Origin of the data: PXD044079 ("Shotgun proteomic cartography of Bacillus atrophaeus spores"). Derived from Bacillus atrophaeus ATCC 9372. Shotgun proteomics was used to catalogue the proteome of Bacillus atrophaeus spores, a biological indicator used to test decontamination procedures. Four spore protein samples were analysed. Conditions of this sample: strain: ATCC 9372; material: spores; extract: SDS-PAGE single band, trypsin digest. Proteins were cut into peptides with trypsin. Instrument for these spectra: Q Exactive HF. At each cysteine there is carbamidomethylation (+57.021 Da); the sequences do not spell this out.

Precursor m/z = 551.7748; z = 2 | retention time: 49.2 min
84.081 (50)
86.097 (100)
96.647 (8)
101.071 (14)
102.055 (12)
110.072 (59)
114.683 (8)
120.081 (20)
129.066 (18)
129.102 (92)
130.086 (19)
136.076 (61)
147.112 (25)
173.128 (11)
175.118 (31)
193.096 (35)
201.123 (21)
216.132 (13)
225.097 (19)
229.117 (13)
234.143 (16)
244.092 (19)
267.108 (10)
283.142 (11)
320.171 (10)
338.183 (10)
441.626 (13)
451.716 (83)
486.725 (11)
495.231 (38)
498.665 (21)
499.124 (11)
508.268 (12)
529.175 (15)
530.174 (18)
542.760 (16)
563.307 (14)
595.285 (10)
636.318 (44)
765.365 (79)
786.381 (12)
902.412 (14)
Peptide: LSHEQWFR
Conf.: confident
Elemental formula: C51H71N15O13
Error: -0.5 ppm
Bond coverage: 6 of 7
Taxon: Bacillus atrophaeus
Measured neutral mass: 1101.535 Da
Interpreted peaks:
| m/z | ion |
|---|---|
| 86.10 | imm(L/I) |
| 451.72 | y(6)++ |
| 765.37 | y(5) |
| 110.07 | imm(H) |
| 636.32 | y(4) |
| 495.23 | y(7)++ |
| 175.12 | y(1) |
| 201.12 | b(2) |
| 120.08 | imm(F) |
| 225.10 | SH internal |
| 542.76 | parent-H2O++ |
| 902.41 | y(6) |
| 101.07 | imm(Q) |
| 508.27 | y(3) |
| 102.06 | imm(E) |
| 173.13 | a(2) |
| 486.73 | y(7)-NH3++ |
| 320.17 | b(3)-H2O |
| 267.11 | HE internal |
| 595.29 | b(5) |
| 338.18 | b(3) |